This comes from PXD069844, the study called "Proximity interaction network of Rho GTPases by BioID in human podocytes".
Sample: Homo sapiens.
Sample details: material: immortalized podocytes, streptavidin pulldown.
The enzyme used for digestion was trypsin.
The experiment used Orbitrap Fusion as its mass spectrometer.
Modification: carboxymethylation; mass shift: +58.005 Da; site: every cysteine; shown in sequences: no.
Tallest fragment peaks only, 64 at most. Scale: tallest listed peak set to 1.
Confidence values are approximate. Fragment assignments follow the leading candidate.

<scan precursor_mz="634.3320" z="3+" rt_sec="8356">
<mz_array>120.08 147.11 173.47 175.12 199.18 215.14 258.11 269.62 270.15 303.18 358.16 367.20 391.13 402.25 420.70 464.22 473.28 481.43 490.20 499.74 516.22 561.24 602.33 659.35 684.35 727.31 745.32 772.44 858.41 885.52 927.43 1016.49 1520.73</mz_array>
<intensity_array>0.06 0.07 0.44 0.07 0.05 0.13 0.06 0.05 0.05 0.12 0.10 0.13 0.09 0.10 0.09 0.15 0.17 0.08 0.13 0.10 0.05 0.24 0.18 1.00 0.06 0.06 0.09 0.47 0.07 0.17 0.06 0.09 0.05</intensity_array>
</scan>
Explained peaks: y1 (175.12), internal-GEA (258.11), y3 (303.18), b3 (391.13), y4 (402.25), y5 (473.28), b4 (490.20), b5 (561.24), y6 (602.33), y7 (659.35), b7-18 (727.31), b7 (745.32), y8 (772.44), b8 (858.41), y9 (885.52), b9-18 (927.43), b10 (1016.49)
Suggested sequence: [+27.9949]-M[+15.9949]SQVAPSLSALIGEAVGAR
Est. probability: 70%
Lower-ranked matches: M[+15.9949]S[+27.9949]QVAPSLSALIGEAVGAR - 20%; something else - 10%
Too few site-determining ions to place the modification firmly.
Protein: Nucleolar protein 56 (NOP56, O00567) | Measured neutral mass: 1899.974 Da